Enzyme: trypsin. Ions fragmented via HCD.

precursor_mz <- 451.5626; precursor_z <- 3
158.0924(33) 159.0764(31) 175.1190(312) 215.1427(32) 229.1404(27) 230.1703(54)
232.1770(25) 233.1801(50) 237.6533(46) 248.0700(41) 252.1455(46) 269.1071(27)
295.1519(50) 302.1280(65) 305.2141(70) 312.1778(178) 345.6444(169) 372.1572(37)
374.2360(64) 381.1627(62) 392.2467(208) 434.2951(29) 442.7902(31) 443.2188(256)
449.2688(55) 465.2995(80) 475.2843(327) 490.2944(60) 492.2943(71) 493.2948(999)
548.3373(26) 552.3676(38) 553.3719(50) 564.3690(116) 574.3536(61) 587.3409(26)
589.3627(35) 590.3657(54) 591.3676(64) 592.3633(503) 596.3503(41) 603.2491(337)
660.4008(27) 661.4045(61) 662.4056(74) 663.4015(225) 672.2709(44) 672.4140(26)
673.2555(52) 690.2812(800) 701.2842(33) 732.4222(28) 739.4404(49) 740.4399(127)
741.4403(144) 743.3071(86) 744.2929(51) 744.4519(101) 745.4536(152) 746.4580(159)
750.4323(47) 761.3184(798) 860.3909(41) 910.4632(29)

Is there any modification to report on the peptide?
Yes, namely a TMTpro tag on the N-terminus and carbamidomethylation on C6.

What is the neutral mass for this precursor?
Computed: 1351.666 Da. Method: (m/z − 1.00728) × 3.

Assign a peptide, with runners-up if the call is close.
[+304.2071]-STVASC[+57.0215]MHR
Probability: 99%

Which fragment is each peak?
  493.2948 b2
  690.2812 y5
  761.3184 y6
  592.3633 b3
  603.2491 y4
  475.2843 b2-H2O
  175.1190 y1
  443.2188 y3
  663.4015 b4
  392.2467 b1
  312.1778 y2
  345.6444 y5++
  564.3690 a3
  743.3071 y6-H2O
  465.2995 a2
  305.2141 intact tag
  302.1280 y4++
  381.1627 y6++
  574.3536 b3-H2O
  673.2555 y5-NH3
  744.2929 y6-NH3
  295.1519 y2-NH3
  750.4323 b5
  672.2709 y5-H2O
  860.3909 y7
  248.0700 internal SC[+57.0215]
  372.1572 y6-H2O++
  158.0924 y1-NH3
  159.0764 internal AS
  910.4632 b6
  732.4222 b5-H2O
  269.1071 internal MH

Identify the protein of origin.
Calcium/calmodulin-dependent protein kinase type II subunit alpha (Camk2a, P11798), residues 275 to 283.